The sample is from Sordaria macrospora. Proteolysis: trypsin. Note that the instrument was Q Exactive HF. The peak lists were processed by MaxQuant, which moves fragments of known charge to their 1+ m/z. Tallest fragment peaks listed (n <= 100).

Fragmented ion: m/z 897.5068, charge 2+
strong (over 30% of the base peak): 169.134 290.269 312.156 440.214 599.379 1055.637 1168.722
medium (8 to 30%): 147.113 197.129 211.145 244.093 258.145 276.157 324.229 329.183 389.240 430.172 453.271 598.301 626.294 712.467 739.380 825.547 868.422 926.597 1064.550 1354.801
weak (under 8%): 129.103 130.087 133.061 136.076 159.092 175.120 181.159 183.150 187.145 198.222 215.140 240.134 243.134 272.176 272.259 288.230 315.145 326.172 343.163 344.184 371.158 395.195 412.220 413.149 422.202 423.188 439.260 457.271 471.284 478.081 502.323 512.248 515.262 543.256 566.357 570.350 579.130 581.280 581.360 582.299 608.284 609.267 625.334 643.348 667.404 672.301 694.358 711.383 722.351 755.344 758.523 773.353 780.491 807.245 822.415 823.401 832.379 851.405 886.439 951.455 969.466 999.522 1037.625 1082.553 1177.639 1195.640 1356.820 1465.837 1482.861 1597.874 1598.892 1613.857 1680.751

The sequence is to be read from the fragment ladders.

At charge 2+, a precursor m/z of 897.5068 gives a neutral mass of 1792.999 Da.

The y series is read from the C-terminus and starts from water plus a proton (19.018):
y1 147.113: +128.095 = K
y2 276.157: +129.044 = E
y3 389.240: +113.083 = L/I
y4 502.323: +113.083 = L/I
y5 599.379: +97.056 = P
y6 712.467: +113.088 = L/I
y7 825.547: +113.080 = L/I
y8 926.597: +101.050 = T
y9 1055.637: +129.040 = E
y10 1168.722: +113.085 = L/I
y11 1354.801: +186.079 = W
y12 1482.861: +128.060 = Q
y13 1597.874: +115.013 = D
MH+ exceeds the last y ion by 196.13, corresponding to maybe P + V; order not shown

b ladder from the N-terminus, baseline proton = 1.007:
b2 197.129: +196.122 = maybe P + V; order not shown
b3 312.156: +115.027 = D
b4 440.214: +128.058 = Q
b5 626.294: +186.080 = W
b6 739.380: +113.086 = L/I
b7 868.422: +129.042 = E
b8 969.466: +101.044 = T
b9 1082.553: +113.087 = L/I
b10 1195.640: +113.087 = L/I

These steps get as far as <gap 196.122>DQWLETLLPLLEK, leaving the gaps open. Each L may be isoleucine.

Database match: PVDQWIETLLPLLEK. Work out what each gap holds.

PV accounts for the 196.122 gap (calc. 196.121).
Total: 1792.997 Da calculated, 1792.999 Da from the precursor.

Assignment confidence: 99%
Peak labels: y1-H2O (129.10) | y1-NH3 (130.09) | y1 (147.11) | imm(W) (159.09) | a2 (169.13) | internal LP-CO (183.15) | internal TL-CO (187.15) | b2 (197.13) | internal LP (211.15) | internal TL (215.14) | internal IE (243.13) | internal DQ (244.09) | y2-H2O (258.15) | y2 (276.16) | b3 (312.16) | internal QW (315.15) | internal LLP (324.23) | internal IET-H2O (326.17) | internal VDQ (343.16) | internal IET (344.18) | y3 (389.24) | a4 (412.22) | b4-H2O (422.20) | b4-NH3 (423.19) | internal DQW (430.17) | b4 (440.21) | internal PLLE (453.27) | internal IETL (457.27) | y4 (502.32) | internal DQWI (543.26) | a5 (598.30) | y5 (599.38) | b5-H2O (608.28) | b5-NH3 (609.27) | b5 (626.29) | a6 (711.38) | y6 (712.47) | b6-NH3 (722.35) | b6 (739.38) | y7 (825.55) | b7 (868.42) | y8 (926.60) | b8-H2O (951.46) | b8 (969.47) | y9-H2O (1037.63) | y9 (1055.64) | b9-H2O (1064.55) | b9 (1082.55) | y10 (1168.72) | b10-H2O (1177.64) | b10 (1195.64) | y11 (1354.80) | y12-NH3 (1465.84) | y12 (1482.86) | y13 (1597.87)